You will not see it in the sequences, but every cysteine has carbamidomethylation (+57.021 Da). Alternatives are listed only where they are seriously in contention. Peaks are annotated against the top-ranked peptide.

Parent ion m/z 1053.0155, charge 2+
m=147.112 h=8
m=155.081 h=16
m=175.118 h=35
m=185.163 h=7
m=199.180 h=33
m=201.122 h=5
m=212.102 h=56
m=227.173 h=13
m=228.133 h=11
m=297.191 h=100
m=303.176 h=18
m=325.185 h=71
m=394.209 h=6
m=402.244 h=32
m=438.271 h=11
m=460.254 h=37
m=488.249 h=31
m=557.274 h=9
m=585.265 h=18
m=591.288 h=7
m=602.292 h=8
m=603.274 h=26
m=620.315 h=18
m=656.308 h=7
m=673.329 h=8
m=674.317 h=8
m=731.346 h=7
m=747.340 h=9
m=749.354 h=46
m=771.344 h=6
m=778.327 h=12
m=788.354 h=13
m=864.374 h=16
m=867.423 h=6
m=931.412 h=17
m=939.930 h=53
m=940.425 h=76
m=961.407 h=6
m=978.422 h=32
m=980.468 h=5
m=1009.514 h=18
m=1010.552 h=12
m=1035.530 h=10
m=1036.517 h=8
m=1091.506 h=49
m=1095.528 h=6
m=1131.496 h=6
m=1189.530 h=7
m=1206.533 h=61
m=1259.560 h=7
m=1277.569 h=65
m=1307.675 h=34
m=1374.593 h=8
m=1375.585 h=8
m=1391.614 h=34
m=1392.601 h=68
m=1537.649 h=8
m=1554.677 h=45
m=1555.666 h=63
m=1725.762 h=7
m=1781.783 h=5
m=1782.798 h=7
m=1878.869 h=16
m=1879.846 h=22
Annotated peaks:
175.118	y1 +R
303.176	y2 +Q
402.244	y3 +V
620.315	y4 +W[Dioxidation]
749.354	y5 +E
864.374	y6 +D
978.422	y7 +N
1091.506	y8 +L
1206.533	y9 +D
1277.569	y10 +A
1391.614	y11 +N
1554.677	y12 +Y
939.930	y16 2+
227.173	b2 +II
438.271	b5 +PGG
731.346	y5-H2O
1259.560	y10-H2O
1374.593	y11-NH3
1537.649	y12-NH3
931.412	y16-NH3 2+
199.180	a2
155.081	PG internal
212.102	PGG internal
228.133	LN internal
325.185	IPGG internal
488.249	PGGIY internal
602.292	PGGIYN internal
940.425	y16 2+ isotope
1375.585	y11-NH3 isotope
Rank 1: IIPGGIYNADLNDEW[Dioxidation]VQR 0.90
Molecular formula: C93H141N25O31
Theoretical neutral mass: 2104.0225 Da
Precursor error: -2.9 ppm
Explained intensity: 60%
Protein's organism: Homo sapiens

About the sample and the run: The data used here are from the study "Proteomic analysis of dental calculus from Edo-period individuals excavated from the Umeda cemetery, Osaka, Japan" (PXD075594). Taxon: Homo sapiens. Palaeoproteomic analysis of dental calculus from premodern commoners buried in an urban cemetery, used to identify dietary proteins and assess the accessibility of food items. Calculus from each individual was extracted separately, and EDTA and pellet fractions were analysed by LC-MS/MS alongside bone collagen stable isotope analysis. Sample conditions: material: dental calculus (archaeological). Protein digestion was performed with trypsin. Fragment spectra were generated by HCD and measured on Q Exactive Plus.